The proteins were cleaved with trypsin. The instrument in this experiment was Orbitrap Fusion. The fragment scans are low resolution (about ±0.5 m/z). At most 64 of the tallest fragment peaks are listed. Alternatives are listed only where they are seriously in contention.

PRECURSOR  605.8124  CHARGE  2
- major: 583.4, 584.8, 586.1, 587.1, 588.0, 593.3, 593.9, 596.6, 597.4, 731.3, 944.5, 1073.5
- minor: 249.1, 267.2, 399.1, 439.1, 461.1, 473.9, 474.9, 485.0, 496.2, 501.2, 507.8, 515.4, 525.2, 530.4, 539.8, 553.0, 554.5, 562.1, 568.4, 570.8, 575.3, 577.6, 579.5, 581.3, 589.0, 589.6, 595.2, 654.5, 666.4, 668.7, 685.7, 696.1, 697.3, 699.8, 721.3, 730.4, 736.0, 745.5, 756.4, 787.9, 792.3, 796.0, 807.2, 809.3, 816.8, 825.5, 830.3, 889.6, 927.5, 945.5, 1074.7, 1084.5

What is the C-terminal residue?
Arginine, symbol R.

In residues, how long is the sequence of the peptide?
10 residues in total.

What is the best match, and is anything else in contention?
1. HENVESLLNR, probability 0.99

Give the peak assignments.
944.5 [y8] | 596.6 [precursor-H2O^2] | 1073.5 [y9] | 731.3 [y6] | 945.5 [y8+i] | 249.1 [b2-H2O] | 830.3 [y7] | 792.3 [b7-NH3] | 515.4 [y4] | 267.2 [b2] | 1074.7 [y9+i] | 809.3 [b7]

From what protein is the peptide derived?
Ion transport domain-containing protein (KP509_31G023000, A0A8T2QY69), residues 709 to 718.

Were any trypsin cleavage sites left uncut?
The peptide contains none.

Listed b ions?
b2 and b7.

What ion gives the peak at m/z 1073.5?
The signal at m/z 1073.5 is annotated y9: the last 9 residues (ENVESLLNR), charge 1+.